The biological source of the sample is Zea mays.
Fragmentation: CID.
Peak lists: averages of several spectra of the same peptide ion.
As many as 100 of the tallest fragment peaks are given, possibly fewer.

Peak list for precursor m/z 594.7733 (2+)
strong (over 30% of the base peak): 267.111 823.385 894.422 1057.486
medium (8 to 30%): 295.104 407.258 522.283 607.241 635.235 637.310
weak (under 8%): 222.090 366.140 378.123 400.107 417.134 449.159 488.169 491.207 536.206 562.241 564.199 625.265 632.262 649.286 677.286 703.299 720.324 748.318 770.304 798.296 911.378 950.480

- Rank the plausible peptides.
  MYAWDDFLK - almost certain, 99%

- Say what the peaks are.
  407.258 (y(3)) | 522.283 (y(4)) | 637.310 (y(5)) | 823.385 (y(6)) | 894.422 (y(7)) | 1057.486 (y(8)) | 295.104 (b(2)) | 366.140 (b(3)) | 267.111 (a(2)) | 378.123 (internal DDF) | 417.134 (internal WDD) | 488.169 (internal AWDD) | 491.207 (internal DDFL) | 536.206 (internal YAWD) | 564.199 (internal WDDF)

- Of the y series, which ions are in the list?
  y3, y4, y5, y6, y7 and y8.

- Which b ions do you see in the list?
  b2 and b3.